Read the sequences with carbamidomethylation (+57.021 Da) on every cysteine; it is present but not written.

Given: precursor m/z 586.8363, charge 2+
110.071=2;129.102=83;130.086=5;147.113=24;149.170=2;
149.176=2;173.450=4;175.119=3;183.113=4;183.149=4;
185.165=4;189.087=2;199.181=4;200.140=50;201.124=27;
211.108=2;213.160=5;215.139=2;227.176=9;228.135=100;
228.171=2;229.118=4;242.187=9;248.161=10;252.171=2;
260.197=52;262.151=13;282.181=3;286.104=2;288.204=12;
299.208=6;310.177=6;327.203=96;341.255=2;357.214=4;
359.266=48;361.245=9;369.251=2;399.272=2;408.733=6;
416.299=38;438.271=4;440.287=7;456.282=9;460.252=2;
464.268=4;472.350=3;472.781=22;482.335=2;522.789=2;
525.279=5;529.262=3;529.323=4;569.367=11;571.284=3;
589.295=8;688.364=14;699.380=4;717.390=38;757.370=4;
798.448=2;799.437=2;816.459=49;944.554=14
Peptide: DIKVEGDLRK
P(correct): 99%
Modifications: none
Formula: C50H89N15O17
Error: +1.7 ppm
Share of listed intensity explained: 40%
Bond coverage: 6 of 9
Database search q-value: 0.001
From protein: Small ribosomal subunit protein uS13 (rpsM, Q8RE41)
Protein's organism: Fusobacterium nucleatum
Residues whose order the peaks leave open: E5-D7, L8-R9
Identified fragments:
y1	147.113
y3	416.299
y6	717.390
y7	816.459
y7 2+	408.733
y8	944.554
y8 2+	472.781
y9 2+	529.323
b2	229.118
b3	357.214
b4	456.282
b7	757.370
y1-H2O	129.102
y1-NH3	130.086
y3-NH3	399.272
y6-H2O	699.380
y7-H2O	798.448
y7-NH3	799.437
y8-NH3 2+	464.268
b2-H2O	211.108
b4-H2O	438.271
a2	201.124
int. IKV	341.255

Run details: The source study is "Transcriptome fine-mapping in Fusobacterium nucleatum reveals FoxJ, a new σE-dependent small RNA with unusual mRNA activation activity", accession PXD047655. Species: Fusobacterium nucleatum subsp. nucleatum ATCC 23726. Digest: trypsin. Instrument and fragmentation method: Orbitrap Fusion, HCD.